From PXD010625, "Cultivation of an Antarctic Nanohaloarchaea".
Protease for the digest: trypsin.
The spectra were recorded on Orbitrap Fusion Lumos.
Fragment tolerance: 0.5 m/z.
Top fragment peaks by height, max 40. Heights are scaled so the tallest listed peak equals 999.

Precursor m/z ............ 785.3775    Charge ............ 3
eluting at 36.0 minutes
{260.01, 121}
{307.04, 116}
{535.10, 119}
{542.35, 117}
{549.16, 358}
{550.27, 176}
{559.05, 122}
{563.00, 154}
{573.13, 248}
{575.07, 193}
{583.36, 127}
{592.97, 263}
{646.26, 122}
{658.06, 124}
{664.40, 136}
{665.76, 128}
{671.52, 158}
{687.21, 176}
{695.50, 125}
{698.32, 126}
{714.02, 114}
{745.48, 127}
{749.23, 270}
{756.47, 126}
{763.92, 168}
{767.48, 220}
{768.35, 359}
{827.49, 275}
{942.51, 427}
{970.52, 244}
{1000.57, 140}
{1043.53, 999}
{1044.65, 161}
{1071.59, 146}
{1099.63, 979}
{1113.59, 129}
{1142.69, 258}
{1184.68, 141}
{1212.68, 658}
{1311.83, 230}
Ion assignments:
ion	m/z
y9	1043.53
b10	1099.63
b11	1212.68
y8	942.51
y7	827.49
y10	1142.69
b9	970.52
b12	1311.83
y9 M+1	1044.65
y10-H2O++	563.00
y6	664.40
Best match: VDDALRQGDELVTDYDSMIAK (confidence 90%)
PTMs: none; Calculated mass: 2353.1108 Da; Precursor error: -0.0 ppm; Share of listed intensity explained: 48%; Bond coverage: 7 of 20; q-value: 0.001; Order taken from the database: V1-D9, D16-K21